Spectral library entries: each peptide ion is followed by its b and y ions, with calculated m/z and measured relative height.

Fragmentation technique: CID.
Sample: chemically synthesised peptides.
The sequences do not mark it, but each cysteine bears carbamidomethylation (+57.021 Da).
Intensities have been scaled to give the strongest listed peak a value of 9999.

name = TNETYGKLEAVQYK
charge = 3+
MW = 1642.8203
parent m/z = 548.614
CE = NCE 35
mz,RA,Ion
216.098,1000,b2
310.176,200,y2
345.140,500,b3
425.737,300,y7++
438.235,300,y3
446.188,400,b4
454.230,100,b8++
489.785,200,y8++
518.295,1000,y9++
518.751,1200,b9++
537.303,3601,y4
599.827,2400,y10++
608.340,1300,y5
609.251,500,b5
650.351,2800,y11++
714.872,9999,y12++
737.383,700,y6
771.894,900,y13++
794.368,200,b7
850.467,300,y7

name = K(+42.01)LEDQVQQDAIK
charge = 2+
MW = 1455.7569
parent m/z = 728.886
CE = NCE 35
mz,RA,Ion
260.197,500,y2
284.197,2600,b2
331.234,900,y3
413.239,2500,b3
446.261,1999,y4
528.266,1999,b4
563.772,300,b9++
574.320,3000,y5
587.291,100,y10++
599.291,400,b10++
643.833,100,y11++
656.325,1700,b5
702.378,6401,y6
755.393,2500,b6
801.446,3999,y7
883.452,1600,b7
929.505,3000,y8
1011.511,1300,b8
1044.532,6298,y9
1126.537,1300,b9
1173.575,9999,y10
1197.575,1300,b10
1286.659,600,y11
1310.659,2700,b11

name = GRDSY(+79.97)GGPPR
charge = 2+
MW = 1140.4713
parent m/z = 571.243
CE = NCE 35
mz,RA,Ion
175.119,1000,y1
214.130,2300,b2
272.172,1300,y2
329.157,5000,b3
330.113,600,b5++
369.224,7099,y3
387.134,400,b7++
407.168,200,y7++
416.189,200,b4
426.246,2199,y4
435.661,600,b8++
464.682,100,y8++
483.267,3899,y5
484.187,1700,b9++
542.732,1100,y9++
659.219,500,b5
716.240,1000,b6
726.297,1800,y6
773.261,8398,b7
813.329,9999,y7
870.314,1899,b8
928.356,7900,y8
967.367,1400,b9

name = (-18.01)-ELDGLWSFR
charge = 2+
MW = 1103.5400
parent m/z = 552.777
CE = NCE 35
mz,RA,Ion
175.119,200,y1
225.123,300,b2
322.187,1500,y2
340.150,100,b3
383.206,300,y6++
397.172,1400,b4
409.219,7299,y3
440.719,900,y7++
497.261,200,y8++
510.256,9999,b5
595.299,9301,y4
696.335,5297,b6
708.383,400,y5
765.404,400,y6
783.367,1100,b7
930.436,100,b8

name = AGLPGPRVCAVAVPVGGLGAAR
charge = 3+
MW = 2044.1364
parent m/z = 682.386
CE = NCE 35
mz,RA,Ion
317.193,200,y3
374.215,400,y4
399.235,3601,y9++
448.769,500,y10++
454.742,200,b9++
484.288,100,y11++
487.299,200,y5
490.261,300,b10++
539.795,800,b11++
544.320,600,y6
569.341,400,y13++
575.313,5000,b12++
601.342,1300,y7
624.848,7797,b13++
649.378,300,b7
673.374,1500,b14++
700.410,500,y8
722.908,800,b15++
751.419,1000,b16++
779.930,300,b17++
797.463,9999,y9
825.467,300,y17++
836.472,1400,b18++
853.978,200,y18++
864.983,800,b19++
896.531,600,y10
900.501,700,b20++
902.504,700,y19++
908.477,300,b9
936.020,100,b21++
959.046,200,y20++
967.568,500,y11
979.514,100,b10
1149.620,300,b12
1248.688,1200,b13

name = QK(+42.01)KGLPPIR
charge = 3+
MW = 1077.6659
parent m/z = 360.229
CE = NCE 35
mz,RA,Ion
175.119,200,y1
241.658,9999,y4++
288.203,300,y2
298.200,100,y5++
299.171,3601,b2
347.716,1000,b6++
385.256,4499,y3
390.758,200,y7++
475.811,200,y8++
482.309,7299,y4
484.288,200,b4
597.372,1500,b5

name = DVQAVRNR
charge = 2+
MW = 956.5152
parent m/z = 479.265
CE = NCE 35
mz,RA,Ion
175.119,400,y1
215.103,300,b2
272.669,200,y4++
289.162,300,y2
308.188,200,y5++
343.161,400,b3
372.217,700,y6++
414.198,500,b4
421.751,9999,y7++
445.263,100,y3
544.331,200,y4
615.369,300,y5
669.368,300,b6
783.411,400,b7

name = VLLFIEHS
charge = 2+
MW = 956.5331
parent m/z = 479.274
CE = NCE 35
mz,RA,Ion
213.160,4299,b2
243.109,400,y2
326.244,1700,b3
372.151,800,y3
373.198,1100,y6++
426.753,800,b7++
429.740,300,y7++
485.235,800,y4
586.396,600,b5
632.304,4499,y5
715.439,100,b6
745.388,9999,y6
852.498,100,b7
858.472,300,y7

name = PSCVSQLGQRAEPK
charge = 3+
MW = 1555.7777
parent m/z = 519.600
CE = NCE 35
mz,RA,Ion
185.092,685,b2
244.166,4245,y2
345.123,685,b3
393.217,274,y7++
444.245,959,y4
449.759,411,y8++
513.788,822,y9++
531.223,274,b5
557.304,3972,y10++
592.796,1096,b11++
600.346,137,y5
606.838,3425,y11++
657.317,5478,b12++
659.282,685,b6
686.854,9999,y12++
705.843,548,b13++
730.370,9589,y13++
772.366,274,b7
785.426,411,y7

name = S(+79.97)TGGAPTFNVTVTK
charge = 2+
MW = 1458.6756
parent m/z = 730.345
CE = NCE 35
mz,RA,Ion
248.160,400,y2
269.053,200,b2
347.229,300,y3
383.096,300,b4
448.277,1200,y4
454.133,1000,b5
455.256,200,y8++
503.782,1100,y9++
539.301,700,y10++
547.345,200,y5
551.186,100,b6
567.811,400,y11++
596.322,900,y12++
646.846,100,y13++
661.388,700,y6
808.456,400,y7
909.504,100,y8
1006.557,9999,y9
1012.414,200,b10
1077.594,500,y10
1134.615,600,y11
1191.637,200,y12
1212.530,200,b12
1313.577,100,b13

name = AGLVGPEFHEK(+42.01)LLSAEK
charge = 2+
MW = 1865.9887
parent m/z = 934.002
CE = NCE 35
mz,RA,Ion
341.218,400,b4
347.193,200,y3
398.240,200,b5
434.225,1200,y4
480.274,100,y8++
495.293,100,b6
547.309,1000,y5
604.309,300,b11++
622.338,800,y10++
624.335,400,b7
660.393,900,y6
686.859,300,y11++
717.393,600,b13++
735.385,2600,y12++
760.909,400,b14++
763.896,9999,y13++
771.404,400,b8
796.428,1100,b15++
813.430,2300,y14++
830.498,900,y7
860.949,600,b16++
869.972,3100,y15++
898.483,1200,y16++
908.462,900,b9
959.541,3100,y8
1037.505,700,b10
1096.600,1700,y9
1207.611,600,b11
1243.668,1000,y10
1320.695,1000,b12
1372.711,200,y11
1433.779,1300,b13
1469.763,1500,y12
1520.811,400,b14
1526.785,1800,y13
1591.848,200,b15
1625.853,100,y14
1720.891,300,b16
1738.937,100,y15

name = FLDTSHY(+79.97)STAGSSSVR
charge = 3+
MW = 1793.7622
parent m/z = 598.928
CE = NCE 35
mz,RA,Ion
175.119,200,y1
224.629,100,y4++
261.160,1300,b2
268.145,200,y5++
274.187,400,y2
296.656,200,y6++
332.175,400,y7++
351.166,500,b6++
361.219,1400,y3
376.187,600,b3
382.698,400,y8++
448.251,2600,y4
472.681,500,b7++
477.234,300,b4
516.197,1300,b8++
535.283,3798,y5
547.729,100,y10++
564.266,300,b5
566.721,4199,b9++
592.305,9999,y6
616.259,400,y11++
630.750,2199,b11++
659.775,700,y12++
663.342,3501,y7
674.266,1500,b12++
701.325,500,b6
710.299,1200,y13++
717.782,600,b13++
761.298,300,b14++
764.390,800,y8
767.812,9501,y14++
810.833,300,b15++
824.354,600,y15++
851.422,100,y9
944.355,300,b7
1031.387,600,b8
1132.435,900,b9
1203.472,300,b10

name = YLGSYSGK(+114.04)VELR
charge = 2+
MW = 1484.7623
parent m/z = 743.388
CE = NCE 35
mz,RA,Ion
277.155,1100,b2
288.203,2500,y2
334.176,500,b3
408.240,100,y6++
417.246,2500,y3
421.208,500,b4
451.756,700,y7++
516.314,3401,y4
533.288,1100,y8++
576.804,1100,y9++
584.271,600,b5
605.315,9701,y10++
661.857,2199,y11++
671.304,400,b6
728.325,200,b7
758.452,1400,y5
815.473,6000,y6
902.505,9999,y7
970.463,1500,b8
1065.569,4299,y8
1069.531,1500,b9
1152.601,1000,y9
1198.574,1300,b10
1209.622,4899,y10
1311.658,800,b11